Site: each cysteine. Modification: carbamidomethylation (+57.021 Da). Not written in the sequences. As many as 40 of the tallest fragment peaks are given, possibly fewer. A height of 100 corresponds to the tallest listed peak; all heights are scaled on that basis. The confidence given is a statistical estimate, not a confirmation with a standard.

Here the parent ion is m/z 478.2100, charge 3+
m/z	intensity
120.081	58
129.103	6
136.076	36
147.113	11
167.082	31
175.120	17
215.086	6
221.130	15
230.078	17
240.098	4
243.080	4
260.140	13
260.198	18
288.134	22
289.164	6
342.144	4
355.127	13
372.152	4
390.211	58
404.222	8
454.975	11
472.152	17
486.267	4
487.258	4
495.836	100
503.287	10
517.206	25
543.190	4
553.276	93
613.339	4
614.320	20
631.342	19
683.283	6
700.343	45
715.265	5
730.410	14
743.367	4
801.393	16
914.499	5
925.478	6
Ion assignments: y1 +R (175.120); y2 +N (289.164); y3 +T (390.211); y4 +Y (553.276); y5 +F (700.343); y6 +T (801.393); b2-H2O (243.080); b4-H2O (472.152); b5-H2O (543.190); internal ND (230.078); internal NDAA (372.152); F immonium (120.081); Y immonium (136.076)
Possible sequences:
#1 EMNDAATFYTNR, probability 99%
Mods: none | Formula: C60H89N17O22S | Precursor mass error: -0.5 ppm | Share of listed intensity explained: 49% | Protein: Adenylyl cyclase-associated protein 2 (CAP2, P40123) | Protein positions: 158-169 | Protein's organism: Homo sapiens | Precursor neutral mass: 1431.608 Da | Stretches of unproven order: E1-A6

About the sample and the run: In terms of species, the sample is from Homo sapiens. Cleaved with trypsin. Fragmentation type: HCD.